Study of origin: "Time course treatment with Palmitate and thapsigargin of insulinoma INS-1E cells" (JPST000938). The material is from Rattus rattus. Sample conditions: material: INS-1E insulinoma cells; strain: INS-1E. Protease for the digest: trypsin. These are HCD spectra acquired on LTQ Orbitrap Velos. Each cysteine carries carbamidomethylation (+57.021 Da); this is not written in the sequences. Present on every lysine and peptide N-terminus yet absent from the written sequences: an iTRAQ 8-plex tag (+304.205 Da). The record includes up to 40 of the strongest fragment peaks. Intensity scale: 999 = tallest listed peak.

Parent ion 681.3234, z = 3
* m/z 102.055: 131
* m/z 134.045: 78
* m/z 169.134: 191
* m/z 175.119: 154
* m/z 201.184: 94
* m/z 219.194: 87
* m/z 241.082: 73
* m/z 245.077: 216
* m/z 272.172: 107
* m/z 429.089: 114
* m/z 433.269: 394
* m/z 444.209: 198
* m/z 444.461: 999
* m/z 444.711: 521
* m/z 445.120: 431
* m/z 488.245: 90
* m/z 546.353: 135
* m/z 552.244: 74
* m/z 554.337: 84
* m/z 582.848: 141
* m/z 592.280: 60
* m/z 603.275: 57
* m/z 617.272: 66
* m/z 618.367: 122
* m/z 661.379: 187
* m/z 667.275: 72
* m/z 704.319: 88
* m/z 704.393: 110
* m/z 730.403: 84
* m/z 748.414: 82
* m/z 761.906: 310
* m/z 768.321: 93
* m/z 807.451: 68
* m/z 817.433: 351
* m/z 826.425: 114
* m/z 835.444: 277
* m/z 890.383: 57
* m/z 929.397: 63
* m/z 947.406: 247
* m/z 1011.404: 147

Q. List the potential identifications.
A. QIDSSPVGGETDEM[+15.9949]TR
Chance of being right: 99%
Alternatives: none in contention

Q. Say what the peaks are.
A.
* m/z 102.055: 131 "imm. E"
* m/z 134.045: 78 "?"
* m/z 169.134: 191 "?"
* m/z 175.119: 154 "y1"
* m/z 201.184: 94 "?"
* m/z 219.194: 87 "?"
* m/z 241.082: 73 "?"
* m/z 245.077: 216 "?"
* m/z 272.172: 107 "?"
* m/z 429.089: 114 "?"
* m/z 433.269: 394 "b1"
* m/z 444.209: 198 "?"
* m/z 444.461: 999 "?"
* m/z 444.711: 521 "?"
* m/z 445.120: 431 "?"
* m/z 488.245: 90 "y4-CH4SO"
* m/z 546.353: 135 "b2"
* m/z 552.244: 74 "y4"
* m/z 554.337: 84 "?"
* m/z 582.848: 141 "?"
* m/z 592.280: 60 "?"
* m/z 603.275: 57 "y5-CH4SO"
* m/z 617.272: 66 "?"
* m/z 618.367: 122 "?"
* m/z 661.379: 187 "b3"
* m/z 667.275: 72 "y5"
* m/z 704.319: 88 "y6-CH4SO"
* m/z 704.393: 110 "?"
* m/z 730.403: 84 "b4-H2O"
* m/z 748.414: 82 "b4"
* m/z 761.906: 310 "?"
* m/z 768.321: 93 "y6"
* m/z 807.451: 68 "a5"
* m/z 817.433: 351 "b5-H2O"
* m/z 826.425: 114 "?"
* m/z 835.444: 277 "b5"
* m/z 890.383: 57 "y8-CH4SO"
* m/z 929.397: 63 "?"
* m/z 947.406: 247 "y9-CH4SO"
* m/z 1011.404: 147 "y9"